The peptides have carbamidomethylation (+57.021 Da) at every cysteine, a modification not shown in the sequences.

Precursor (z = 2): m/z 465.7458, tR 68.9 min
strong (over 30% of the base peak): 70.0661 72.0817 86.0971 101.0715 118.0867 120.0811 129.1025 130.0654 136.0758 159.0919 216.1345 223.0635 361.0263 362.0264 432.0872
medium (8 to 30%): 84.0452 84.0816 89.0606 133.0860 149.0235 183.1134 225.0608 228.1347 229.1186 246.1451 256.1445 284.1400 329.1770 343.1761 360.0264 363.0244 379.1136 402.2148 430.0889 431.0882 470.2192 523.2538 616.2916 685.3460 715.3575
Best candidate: SKWPWQV - 0.90
Precursor mass error: +1.2 ppm; Share of listed intensity explained: 36%; Backbone bonds with an ion: 4 of 6; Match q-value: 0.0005; Peptide ends: one end was not made by the enzyme; Order not shown by the fragments: S1-K2, P4-W5
Interpreted peaks: 118.0867 y1 | 246.1451 y2 | 715.3575 y5 | 216.1345 b2 | 402.2148 b3 | 685.3460 b5 | 343.1761 b5 2+ | 228.1347 y2-H2O | 229.1186 y2-NH3 | 470.2192 internal WPW | 70.0661 P immonium | 72.0817 V immonium | 84.0452 Q-NH3 immonium | 84.0816 K-NH3 immonium | 101.0715 Q immonium | 159.0919 W immonium

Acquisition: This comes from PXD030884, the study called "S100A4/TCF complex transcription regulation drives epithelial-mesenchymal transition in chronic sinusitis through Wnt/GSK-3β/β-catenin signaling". Source organism: Homo sapiens. The sample: material: nasal mucosa tissue; clinical group: chronic rhinosinusitis. Proteolysis: trypsin. Spectra were recorded on Q Exactive HF using HCD fragmentation.